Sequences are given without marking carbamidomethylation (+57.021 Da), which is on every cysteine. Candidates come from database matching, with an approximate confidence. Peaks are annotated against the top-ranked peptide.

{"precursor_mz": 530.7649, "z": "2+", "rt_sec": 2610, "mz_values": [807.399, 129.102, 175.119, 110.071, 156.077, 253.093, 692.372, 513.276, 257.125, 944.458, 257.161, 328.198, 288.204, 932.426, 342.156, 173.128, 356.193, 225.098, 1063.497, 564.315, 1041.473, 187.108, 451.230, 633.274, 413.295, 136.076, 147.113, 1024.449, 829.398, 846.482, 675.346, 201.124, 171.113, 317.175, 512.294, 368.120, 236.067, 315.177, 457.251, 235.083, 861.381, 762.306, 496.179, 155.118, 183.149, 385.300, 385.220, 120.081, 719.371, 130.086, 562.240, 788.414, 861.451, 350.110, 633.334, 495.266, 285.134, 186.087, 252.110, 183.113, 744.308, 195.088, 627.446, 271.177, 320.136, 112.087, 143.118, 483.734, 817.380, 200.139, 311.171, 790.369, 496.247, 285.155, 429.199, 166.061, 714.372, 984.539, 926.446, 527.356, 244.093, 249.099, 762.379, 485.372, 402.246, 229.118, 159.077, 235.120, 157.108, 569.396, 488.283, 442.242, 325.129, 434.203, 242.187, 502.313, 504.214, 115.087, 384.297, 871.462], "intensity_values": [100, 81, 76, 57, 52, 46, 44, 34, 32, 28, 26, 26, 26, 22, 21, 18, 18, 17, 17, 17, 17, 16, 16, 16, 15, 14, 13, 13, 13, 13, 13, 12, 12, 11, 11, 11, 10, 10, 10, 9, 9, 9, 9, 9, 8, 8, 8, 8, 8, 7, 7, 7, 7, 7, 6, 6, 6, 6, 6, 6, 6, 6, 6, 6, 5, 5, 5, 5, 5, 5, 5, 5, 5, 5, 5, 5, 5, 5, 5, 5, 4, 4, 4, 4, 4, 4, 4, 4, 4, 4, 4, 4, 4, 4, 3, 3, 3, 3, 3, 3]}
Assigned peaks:
156.08	y1+
342.16	y2+
562.24	y4+
633.27	y5+
861.38	y7+
932.43	y8+
200.14	b2+
719.37	b7+
744.31	y6-H2O+
183.11	b2-NH3+
110.07	imm H
136.08	imm Y
What it could be:
* KAVEAGYWH (prob. 0.95)
Modified residues: none; Formula: C50H69N13O13; Theoretical neutral mass: 1059.5138 Da; Share of listed intensity explained: 17%; Bond coverage: 6 of 8; Order taken from the database: V3-E4, G6-Y7

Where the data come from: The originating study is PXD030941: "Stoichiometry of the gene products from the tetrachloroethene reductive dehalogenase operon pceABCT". The peptides result from digestion with trypsin. MS used: Orbitrap Exploris 480.